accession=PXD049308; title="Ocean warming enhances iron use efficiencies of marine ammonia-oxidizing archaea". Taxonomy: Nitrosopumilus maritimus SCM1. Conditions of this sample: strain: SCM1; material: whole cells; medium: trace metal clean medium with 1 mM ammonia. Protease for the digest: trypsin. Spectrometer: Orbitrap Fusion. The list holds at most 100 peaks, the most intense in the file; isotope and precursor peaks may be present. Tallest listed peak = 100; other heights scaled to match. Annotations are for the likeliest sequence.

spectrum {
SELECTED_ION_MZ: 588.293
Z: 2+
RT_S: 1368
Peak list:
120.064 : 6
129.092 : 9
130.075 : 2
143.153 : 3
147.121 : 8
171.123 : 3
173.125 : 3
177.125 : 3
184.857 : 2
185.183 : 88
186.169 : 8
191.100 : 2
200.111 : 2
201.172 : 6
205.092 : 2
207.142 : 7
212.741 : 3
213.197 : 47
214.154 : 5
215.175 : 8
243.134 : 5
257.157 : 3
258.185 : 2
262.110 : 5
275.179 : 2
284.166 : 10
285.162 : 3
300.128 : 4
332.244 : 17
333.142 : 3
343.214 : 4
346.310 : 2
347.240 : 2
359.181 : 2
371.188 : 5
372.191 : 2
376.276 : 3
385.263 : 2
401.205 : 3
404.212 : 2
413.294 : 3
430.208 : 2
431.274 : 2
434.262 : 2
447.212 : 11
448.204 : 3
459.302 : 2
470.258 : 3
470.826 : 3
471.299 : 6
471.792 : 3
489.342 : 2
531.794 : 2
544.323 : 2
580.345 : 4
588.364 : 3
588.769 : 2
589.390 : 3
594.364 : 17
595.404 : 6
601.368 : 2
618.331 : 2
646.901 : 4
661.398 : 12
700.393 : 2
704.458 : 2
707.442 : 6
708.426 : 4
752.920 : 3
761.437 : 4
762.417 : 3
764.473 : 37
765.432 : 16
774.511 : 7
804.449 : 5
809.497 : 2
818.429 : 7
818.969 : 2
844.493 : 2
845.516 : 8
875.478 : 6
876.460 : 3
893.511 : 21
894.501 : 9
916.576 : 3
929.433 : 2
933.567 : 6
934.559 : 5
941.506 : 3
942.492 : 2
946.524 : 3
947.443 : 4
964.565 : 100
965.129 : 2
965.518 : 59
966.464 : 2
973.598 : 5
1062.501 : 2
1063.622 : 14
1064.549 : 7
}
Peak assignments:
y2	284.166
y4	544.323
y8	1062.501
b2	243.134
First choice: LEEMEIFHK (prob. 0.90)
Modifications: none
Chemical formula: C53H82N12O16S
Theoretical neutral mass: 1174.5692 Da
Matched intensity: 3%
Backbone bonds with an ion: 4 of 8
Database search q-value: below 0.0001
Source protein: GDP-mannose 4,6-dehydratase (gmd, A9A1S9)
Organism: Nitrosopumilus maritimus
Neutral mass: 1174.571 Da